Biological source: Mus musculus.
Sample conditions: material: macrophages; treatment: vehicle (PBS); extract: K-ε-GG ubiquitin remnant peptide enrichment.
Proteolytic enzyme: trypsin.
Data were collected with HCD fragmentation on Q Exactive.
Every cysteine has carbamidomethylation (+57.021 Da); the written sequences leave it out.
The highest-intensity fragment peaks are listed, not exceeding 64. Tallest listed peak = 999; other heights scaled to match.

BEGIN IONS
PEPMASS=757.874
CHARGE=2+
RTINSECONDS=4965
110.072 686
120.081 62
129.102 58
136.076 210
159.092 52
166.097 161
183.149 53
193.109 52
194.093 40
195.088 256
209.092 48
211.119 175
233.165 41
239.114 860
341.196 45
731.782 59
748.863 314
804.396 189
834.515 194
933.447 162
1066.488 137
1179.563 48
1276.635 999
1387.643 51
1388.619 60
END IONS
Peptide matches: {"HTPIFDFSTFFR": "strong"}
Elemental formula: C74H99N17O18
Theoretical neutral mass: 1513.7354 Da
Intensity explained: 69%
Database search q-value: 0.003
Protein match: Interferon regulatory factor 7 (Irf7, P70434)
Position in protein: 355-366
Observed mass: 1513.733 Da
Fragment matches:
y6: 804.396
y8: 1066.488
y9: 1179.563
y10: 1276.635
b2: 239.114
a2: 211.119
precursor-H2O 2+: 748.863
imm(H): 110.072
imm(F): 120.081